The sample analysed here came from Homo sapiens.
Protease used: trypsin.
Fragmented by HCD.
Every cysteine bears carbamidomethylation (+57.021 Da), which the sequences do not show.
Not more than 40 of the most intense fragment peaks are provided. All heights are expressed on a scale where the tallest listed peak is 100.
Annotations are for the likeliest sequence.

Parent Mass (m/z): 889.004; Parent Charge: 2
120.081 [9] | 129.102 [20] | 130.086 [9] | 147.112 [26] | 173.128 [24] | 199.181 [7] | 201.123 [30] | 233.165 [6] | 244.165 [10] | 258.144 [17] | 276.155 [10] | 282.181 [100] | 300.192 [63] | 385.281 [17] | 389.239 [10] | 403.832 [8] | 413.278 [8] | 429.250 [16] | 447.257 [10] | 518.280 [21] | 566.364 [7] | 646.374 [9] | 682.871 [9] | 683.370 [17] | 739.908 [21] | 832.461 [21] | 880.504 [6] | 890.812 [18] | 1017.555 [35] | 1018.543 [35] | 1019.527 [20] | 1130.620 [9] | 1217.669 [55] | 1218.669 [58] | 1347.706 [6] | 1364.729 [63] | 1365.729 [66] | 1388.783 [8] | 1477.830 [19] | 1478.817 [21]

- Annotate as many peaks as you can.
  y1+ +K	147.112
y2+ +E	276.155
y3+ +I	389.239
y4+ +E	518.280
y5+ +K	646.374
y8+ +EEL	1017.555
y9+ +L	1130.620
y10+ +S	1217.669
y11+ +F	1364.729
y11++	682.871
y12+ +I	1477.830
y14++ +SV	832.461
b2+ +IS	201.123
b3+ +V	300.192
b4+ +I	413.278
b9+	1018.543
b12+ +LKE	1388.783
y1-H2O+	129.102
y1-NH3+	130.086
y2-H2O+	258.144
y11-NH3+	1347.706
b3-H2O+	282.181
a2+	173.128
a4+	385.281
prec-NH3++	880.504
int. SVIF	447.257
Imm-F	120.081
y10+ isotope	1218.669
y11+ isotope	1365.729

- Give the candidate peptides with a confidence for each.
  - ISVIFSLEELKEIEK (99%)

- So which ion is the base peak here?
  m/z 282.181 is assigned as b3-H2O+, that is, the first 3 residues (ISV), charge 1+ after loss of water.